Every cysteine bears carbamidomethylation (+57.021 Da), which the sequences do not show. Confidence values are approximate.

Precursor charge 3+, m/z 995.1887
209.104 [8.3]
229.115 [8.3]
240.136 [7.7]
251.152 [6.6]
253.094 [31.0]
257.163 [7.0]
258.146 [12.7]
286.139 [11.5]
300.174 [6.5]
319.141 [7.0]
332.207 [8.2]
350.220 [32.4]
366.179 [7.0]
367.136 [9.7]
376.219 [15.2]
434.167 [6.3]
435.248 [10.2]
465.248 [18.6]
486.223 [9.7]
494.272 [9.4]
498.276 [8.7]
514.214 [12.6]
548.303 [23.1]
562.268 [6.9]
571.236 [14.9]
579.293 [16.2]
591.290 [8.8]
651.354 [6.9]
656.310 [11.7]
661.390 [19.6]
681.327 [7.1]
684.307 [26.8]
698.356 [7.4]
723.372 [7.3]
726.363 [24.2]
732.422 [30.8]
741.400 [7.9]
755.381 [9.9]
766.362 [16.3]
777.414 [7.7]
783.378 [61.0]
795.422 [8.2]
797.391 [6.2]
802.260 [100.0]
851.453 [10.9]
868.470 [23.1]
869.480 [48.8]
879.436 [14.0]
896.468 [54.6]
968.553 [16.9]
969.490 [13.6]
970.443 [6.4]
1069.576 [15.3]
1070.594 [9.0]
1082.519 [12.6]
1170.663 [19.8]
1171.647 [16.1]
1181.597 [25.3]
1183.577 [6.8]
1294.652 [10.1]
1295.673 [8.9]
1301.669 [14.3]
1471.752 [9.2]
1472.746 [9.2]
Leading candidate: VIHDNFGIVEGLM[+15.9949]TTVHAITATQKTVDG
Match confidence: 0.50
Close rivals: something unlisted 0.50
Neutral mass: 2982.544 Da
Interpreted peaks:
350.22 b3
465.25 b4
579.29 b5
726.36 b6
783.38 b7
896.47 b8
498.28 b9(2+)
1181.60 b11
591.29 b11(2+)
366.18 y7-NH3(2+)
332.21 b3-H2O
562.27 b5-NH3
766.36 b7-NH3
879.44 b8-NH3
868.47 a8
286.14 internal VEG
319.14 internal NFG
367.14 internal HDN
434.17 internal DNFG

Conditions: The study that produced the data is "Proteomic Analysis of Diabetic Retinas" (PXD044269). Source organism: Mus musculus. The study asks how diabetes changes the retinal proteome and O-glycoproteome in mice. Retinas from streptozotocin-induced diabetic and vehicle-treated control mice were taken 12 weeks after injection and analysed by global GeLC-MS/MS proteomics, with a separate O-glycan enriched workflow. The sample: strain: C57BL/6J; material: retina; extract: global proteome (no glycan enrichment). Cleavage enzyme: trypsin. Setup: LTQ Orbitrap Velos, HCD.